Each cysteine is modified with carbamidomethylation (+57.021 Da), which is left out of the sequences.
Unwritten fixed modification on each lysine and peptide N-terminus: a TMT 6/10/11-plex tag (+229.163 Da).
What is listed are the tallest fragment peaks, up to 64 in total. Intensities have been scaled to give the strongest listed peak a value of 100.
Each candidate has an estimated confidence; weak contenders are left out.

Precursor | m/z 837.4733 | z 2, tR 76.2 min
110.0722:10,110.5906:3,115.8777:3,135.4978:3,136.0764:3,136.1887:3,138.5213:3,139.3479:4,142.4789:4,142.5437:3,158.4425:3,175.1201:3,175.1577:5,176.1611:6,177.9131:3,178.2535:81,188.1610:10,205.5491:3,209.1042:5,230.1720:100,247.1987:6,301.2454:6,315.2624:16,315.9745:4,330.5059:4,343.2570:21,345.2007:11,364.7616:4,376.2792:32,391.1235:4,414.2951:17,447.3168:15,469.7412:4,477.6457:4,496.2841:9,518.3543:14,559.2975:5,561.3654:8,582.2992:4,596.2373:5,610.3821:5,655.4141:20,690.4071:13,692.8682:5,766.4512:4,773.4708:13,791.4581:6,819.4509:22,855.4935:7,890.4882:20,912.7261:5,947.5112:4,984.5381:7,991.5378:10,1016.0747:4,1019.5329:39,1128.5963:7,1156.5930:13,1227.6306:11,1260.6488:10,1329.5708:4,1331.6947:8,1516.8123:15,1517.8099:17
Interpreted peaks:
* 376.2792 = y1 +K
* 447.3168 = y2 +A
* 518.3543 = y3 +A
* 655.4141 = y4 +H
* 855.4935 = y6 +AE
* 984.5381 = y7 +E
* 1260.6488 = y9 +FE
* 1331.6947 = y10 +A
* 343.2570 = b1 +I
* 414.2951 = b2 +A
* 561.3654 = b3 +F
* 690.4071 = b4 +E
* 819.4509 = b5 +E
* 890.4882 = b6 +A
* 1019.5329 = b7 +E
* 1156.5930 = b8 +H
* 1227.6306 = b9 +A
* 766.4512 = y5-H2O
* 315.2624 = a1
* 791.4581 = a5
* 991.5378 = a7
* 1128.5963 = a8
* 209.1042 = internal HA
* 110.0722 = immonium H
* 230.1720 = whole tag
Best match: IAFEEAEHAAK (99%)
PTMs: only the fixed ones | Elemental formula: C70[13C]8H122N16[15N]2O22 | Calculated monoisotopic mass: 1672.9190 Da | Mass error: +7.8 ppm | Matched intensity: 61% | Cleavages seen: 10 of 10 | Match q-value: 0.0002 | Protein: Rubrerythrin (Dhaf_4567, B8FWS0) | Protein positions: 98-108 | Neutral mass: 1672.932 Da | Order not fixed by the main ion series: none

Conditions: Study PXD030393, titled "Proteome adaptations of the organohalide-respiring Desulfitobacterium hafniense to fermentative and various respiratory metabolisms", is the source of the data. The sample material stems from Desulfitobacterium hafniense DCB-2. Recorded for this sample: strain: DCB-2; material: cells; extract: OFF-Gel peptide fraction; fraction: 01. Proteolysis was carried out with trypsin. Peptides were fragmented with HCD and the spectra were recorded on Orbitrap Fusion Lumos.